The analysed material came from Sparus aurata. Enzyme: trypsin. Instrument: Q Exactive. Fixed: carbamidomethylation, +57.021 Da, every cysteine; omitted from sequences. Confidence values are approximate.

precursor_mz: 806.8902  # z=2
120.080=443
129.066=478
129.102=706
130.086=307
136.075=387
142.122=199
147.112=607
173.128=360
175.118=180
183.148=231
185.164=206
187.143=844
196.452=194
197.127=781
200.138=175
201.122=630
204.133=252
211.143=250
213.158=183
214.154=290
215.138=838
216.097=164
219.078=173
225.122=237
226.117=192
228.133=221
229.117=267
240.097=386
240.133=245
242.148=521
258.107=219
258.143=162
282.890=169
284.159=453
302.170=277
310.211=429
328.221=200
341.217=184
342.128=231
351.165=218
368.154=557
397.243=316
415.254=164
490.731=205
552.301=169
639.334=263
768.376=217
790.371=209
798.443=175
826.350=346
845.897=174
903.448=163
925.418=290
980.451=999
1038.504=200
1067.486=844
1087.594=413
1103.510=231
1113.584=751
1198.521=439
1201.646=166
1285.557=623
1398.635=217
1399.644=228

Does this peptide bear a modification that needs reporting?
No, none to report.

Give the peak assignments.
mz,ion
147.112,y1
552.301,y4
639.334,y5
768.376,y6
980.451,y8
490.731,y8 2+
1067.486,y9
1198.521,y10
1285.557,y11
1398.635,y12
215.138,b2
328.221,b3
415.254,b4
129.102,y1-H2O
130.086,y1-NH3
258.143,y2-H2O
197.127,b2-H2O
310.211,b3-H2O
397.243,b4-H2O
187.143,a2
173.128,int(LS-CO)
201.122,int(LS)
219.078,int(SM)
284.159,int(TLS-H2O)
302.170,int(TLS)
342.128,int(PDE)
136.075,imm Y
1399.644,y12 M+1

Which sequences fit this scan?
LTLSMSPDESYLEK 99%

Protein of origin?
Presequence protease, mitochondrial (PITRM1, A0A671YWV9), residues 498 to 511.

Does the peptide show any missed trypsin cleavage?
There are none.